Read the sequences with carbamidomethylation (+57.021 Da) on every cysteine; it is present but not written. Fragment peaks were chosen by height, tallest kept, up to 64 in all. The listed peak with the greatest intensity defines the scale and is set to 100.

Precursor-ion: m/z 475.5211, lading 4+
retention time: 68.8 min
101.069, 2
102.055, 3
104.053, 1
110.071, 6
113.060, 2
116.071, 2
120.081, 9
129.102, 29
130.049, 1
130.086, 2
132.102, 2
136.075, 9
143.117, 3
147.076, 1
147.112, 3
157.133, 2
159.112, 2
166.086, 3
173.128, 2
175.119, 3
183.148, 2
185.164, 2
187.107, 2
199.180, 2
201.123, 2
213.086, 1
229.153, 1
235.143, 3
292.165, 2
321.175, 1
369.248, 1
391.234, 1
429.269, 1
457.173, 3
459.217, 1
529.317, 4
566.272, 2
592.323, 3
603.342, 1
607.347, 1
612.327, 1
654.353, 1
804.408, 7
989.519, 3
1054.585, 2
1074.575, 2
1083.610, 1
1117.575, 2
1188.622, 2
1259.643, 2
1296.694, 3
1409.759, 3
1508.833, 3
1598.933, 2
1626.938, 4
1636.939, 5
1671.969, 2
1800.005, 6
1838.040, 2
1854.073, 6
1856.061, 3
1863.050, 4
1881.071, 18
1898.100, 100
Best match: VYKVLKQVHPDTGISSK (prob. 99%)
Mods: none
Elemental formula: C86H143N23O25
Monoisotopic mass: 1898.0625 Da
Mass error: -3.8 ppm
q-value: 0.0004
Measured neutral mass: 1898.055 Da
Order not fixed by the main ion series: K6-H9, P10-D11, T12-I14
Fragment assignments:
101.069, 2 ?
102.055, 3 ?
104.053, 1 ?
110.071, 6 Imm-H
113.060, 2 ?
116.071, 2 ?
120.081, 9 ?
129.102, 29 y1-18
130.049, 1 ?
130.086, 2 y1-17
132.102, 2 ?
136.075, 9 Imm-Y
143.117, 3 ?
147.076, 1 ?
147.112, 3 y1
157.133, 2 ?
159.112, 2 ?
166.086, 3 ?
173.128, 2 ?
175.119, 3 ?
183.148, 2 ?
185.164, 2 ?
187.107, 2 ?
199.180, 2 ?
201.123, 2 ?
213.086, 1 ?
229.153, 1 ?
235.143, 3 a2
292.165, 2 ?
321.175, 1 y3
369.248, 1 ?
391.234, 1 b3
429.269, 1 ?
457.173, 3 ?
459.217, 1 ?
529.317, 4 ?
566.272, 2 ?
592.323, 3 y6
603.342, 1 ?
607.347, 1 ?
612.327, 1 ?
654.353, 1 ?
804.408, 7 y8
989.519, 3 ?
1054.585, 2 ?
1074.575, 2 ?
1083.610, 1 ?
1117.575, 2 ?
1188.622, 2 ?
1259.643, 2 ?
1296.694, 3 y12
1409.759, 3 y13
1508.833, 3 y14
1598.933, 2 ?
1626.938, 4 ?
1636.939, 5 y15
1671.969, 2 ?
1800.005, 6 y16
1838.040, 2 ?
1854.073, 6 ?
1856.061, 3 ?
1863.050, 4 ?
1881.071, 18 ?
1898.100, 100 ?

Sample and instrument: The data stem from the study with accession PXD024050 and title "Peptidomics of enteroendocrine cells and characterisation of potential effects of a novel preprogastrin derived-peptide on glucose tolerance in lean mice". The sample was sourced from Mus musculus. Take into account that no protease digestion was applied to these peptides. The experiment used Q Exactive as its mass spectrometer.